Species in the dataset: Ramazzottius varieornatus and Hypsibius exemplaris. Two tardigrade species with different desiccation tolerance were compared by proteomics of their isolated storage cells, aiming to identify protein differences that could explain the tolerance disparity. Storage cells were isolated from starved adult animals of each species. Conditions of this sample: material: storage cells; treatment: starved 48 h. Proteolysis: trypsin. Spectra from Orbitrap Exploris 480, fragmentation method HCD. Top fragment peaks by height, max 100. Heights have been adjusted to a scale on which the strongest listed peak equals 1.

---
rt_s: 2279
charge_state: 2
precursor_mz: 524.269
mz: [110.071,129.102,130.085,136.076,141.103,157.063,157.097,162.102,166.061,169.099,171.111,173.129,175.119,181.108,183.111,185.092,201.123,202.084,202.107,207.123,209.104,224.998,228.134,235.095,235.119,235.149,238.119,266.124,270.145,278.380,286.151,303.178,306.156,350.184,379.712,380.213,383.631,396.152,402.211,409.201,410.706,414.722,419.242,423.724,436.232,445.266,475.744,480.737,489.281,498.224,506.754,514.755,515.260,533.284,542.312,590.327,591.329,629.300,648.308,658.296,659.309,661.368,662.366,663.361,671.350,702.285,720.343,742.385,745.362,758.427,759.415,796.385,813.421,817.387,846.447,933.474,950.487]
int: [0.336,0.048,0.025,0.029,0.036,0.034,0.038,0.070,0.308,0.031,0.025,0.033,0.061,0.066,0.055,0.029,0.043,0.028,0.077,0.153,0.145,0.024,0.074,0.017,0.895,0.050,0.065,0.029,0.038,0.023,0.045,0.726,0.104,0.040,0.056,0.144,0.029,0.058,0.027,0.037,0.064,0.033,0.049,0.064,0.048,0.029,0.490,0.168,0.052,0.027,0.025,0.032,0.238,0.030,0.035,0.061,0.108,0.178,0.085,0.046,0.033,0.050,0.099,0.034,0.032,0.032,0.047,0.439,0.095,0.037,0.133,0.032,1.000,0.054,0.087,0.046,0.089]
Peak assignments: 175.119 = y1; 303.178 = y2; 515.260 = y4; 629.300 = y5; 742.385 = y6; 813.421 = y7; 950.487 = y8; 475.744 = y8++; 235.119 = b2; 306.156 = b3; 419.242 = b4; 533.284 = b5; 745.362 = b7; 286.151 = y2-NH3; 207.123 = a2; 181.108 = internal-HA-CO; 209.104 = internal-HA; 228.134 = internal-LN; 436.232 = internal-HALN; 110.071 = Imm-H
Candidate: PHALNPDQR - confident, 99%
Modifications: none
Monoisotopic mass: 1046.5257 Da
Intensity explained: 63%
Backbone bonds with an ion: 7 of 8
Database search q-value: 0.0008
Protein's organism: Ramazzottius varieornatus
Precursor neutral mass: 1046.523 Da
Residues the ladder does not order: P6-D7